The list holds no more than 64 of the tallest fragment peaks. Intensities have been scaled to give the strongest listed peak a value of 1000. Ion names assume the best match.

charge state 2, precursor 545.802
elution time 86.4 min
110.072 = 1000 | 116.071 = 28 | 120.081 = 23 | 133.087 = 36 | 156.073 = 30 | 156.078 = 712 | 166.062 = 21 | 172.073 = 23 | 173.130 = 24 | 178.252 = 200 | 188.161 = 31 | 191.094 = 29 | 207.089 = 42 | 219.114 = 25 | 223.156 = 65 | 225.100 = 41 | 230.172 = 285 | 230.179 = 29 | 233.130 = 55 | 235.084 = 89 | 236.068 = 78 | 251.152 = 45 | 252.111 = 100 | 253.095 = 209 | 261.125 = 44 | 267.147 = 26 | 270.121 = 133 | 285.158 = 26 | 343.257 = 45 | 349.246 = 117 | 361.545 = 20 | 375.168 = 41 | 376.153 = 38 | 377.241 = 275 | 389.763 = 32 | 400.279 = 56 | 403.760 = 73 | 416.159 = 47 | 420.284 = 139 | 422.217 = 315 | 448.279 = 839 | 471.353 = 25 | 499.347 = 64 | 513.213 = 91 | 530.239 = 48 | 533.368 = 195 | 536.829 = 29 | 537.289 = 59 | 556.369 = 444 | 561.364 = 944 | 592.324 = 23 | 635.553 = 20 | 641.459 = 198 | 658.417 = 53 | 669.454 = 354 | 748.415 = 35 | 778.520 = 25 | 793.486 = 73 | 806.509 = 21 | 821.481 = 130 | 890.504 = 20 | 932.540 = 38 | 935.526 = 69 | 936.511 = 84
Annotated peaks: immonium H 110.07, b3 561.36, b2 448.28, y1 156.08, whole tag 230.17, b1 377.24, y2-NH3 253.10, a3 533.37, a2 420.28, y2 270.12, b5 821.48, a1 349.25, y2-H2O 252.11, y4-NH3 513.21, a5 793.49, b6 935.53, precursor-NH3^2 537.29, PY-CO internal 233.13, b4 658.42, y4 530.24, y3-NH3 416.16, PY internal 261.13, PYN internal 375.17, immonium F 120.08
Possible peptides:
- [TMT6plex]-FALPYNH (confidence 0.98)
Mods: a TMT 6/10/11-plex tag on the N-terminus
Elemental formula: C50[13C]4H76N11[15N]O12
Calculated monoisotopic mass: 1089.5810 Da
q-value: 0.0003
Observed mass: 1089.589 Da
Termini: one end was not made by the enzyme
Residues the ladder does not order: none

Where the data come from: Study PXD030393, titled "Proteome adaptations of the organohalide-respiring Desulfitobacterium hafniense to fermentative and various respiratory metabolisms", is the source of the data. Sample from Desulfitobacterium hafniense DCB-2. Conditions of this sample: strain: DCB-2; material: cells; extract: OFF-Gel peptide fraction; fraction: 10. The proteins were cleaved with trypsin. Which instrument and fragmentation? Orbitrap Fusion Lumos and HCD.